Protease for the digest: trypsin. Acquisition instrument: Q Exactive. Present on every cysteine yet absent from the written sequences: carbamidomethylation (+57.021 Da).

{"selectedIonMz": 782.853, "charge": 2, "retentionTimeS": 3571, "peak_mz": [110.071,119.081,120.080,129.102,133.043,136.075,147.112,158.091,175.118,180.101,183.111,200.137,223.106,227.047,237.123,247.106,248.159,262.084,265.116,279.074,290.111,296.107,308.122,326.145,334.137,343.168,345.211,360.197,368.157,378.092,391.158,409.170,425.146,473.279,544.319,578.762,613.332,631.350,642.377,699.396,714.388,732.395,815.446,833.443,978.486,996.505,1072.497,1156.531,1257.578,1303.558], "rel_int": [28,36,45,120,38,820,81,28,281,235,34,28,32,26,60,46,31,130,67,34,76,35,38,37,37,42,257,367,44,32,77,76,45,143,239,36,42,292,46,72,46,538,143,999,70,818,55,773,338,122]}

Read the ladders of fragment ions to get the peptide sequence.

The precursor at m/z 782.853, charge 2+, has a neutral mass of 1563.691 Da.

y-ion series, C-terminus onward, starting at 19.018 (water plus a proton):
y1 175.118: +156.100 = R
y3 360.197: +185.079 = maybe A + N, or G + Q; order not shown
y4 473.279: +113.082 = L/I
y5 544.319: +71.040 = A
y6 631.350: +87.031 = S
y7 732.395: +101.045 = T
y8 833.443: +101.048 = T
y9 996.505: +163.062 = Y
y10 1156.531: +160.026 = C(+57.02)
y11 1257.578: +101.047 = T
Remaining mass between the last y ion and MH+: 307.12 = an open gap

b series, read from the N-terminus, beginning at a proton (1.007):
b ion 308.122: +307.115 = maybe C(+57.02) + F; order not shown
b ion 409.170: +101.048 = T

Together the steps give [gap 307.115]TCYTTSAL[gap 185.079]R, with each open stretch written as its mass. L is written for L/I.

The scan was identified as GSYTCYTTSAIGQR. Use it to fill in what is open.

307.115 = GSY (calculated 307.117)
185.079 = GQ (calculated 185.080)
The peptide's calculated mass is 1563.699 Da.

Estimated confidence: very strong
Ions assigned:
133.04  immonium C(cam)
136.08  immonium Y
158.09  y1-NH3+
175.12  y1+
237.12  internal YT-CO
247.11  internal YT-H2O
262.08  internal TC
265.12  internal YT
290.11  b3-H2O+
308.12  b3+
343.17  y3-NH3+
360.20  y3+
391.16  b4-H2O+
409.17  b4+
425.15  internal YTC
473.28  y4+
544.32  y5+
613.33  y6-H2O+
631.35  y6+
714.39  y7-H2O+
732.40  y7+
833.44  y8+
978.49  y9-H2O+
996.51  y9+
1156.53  y10+
1257.58  y11+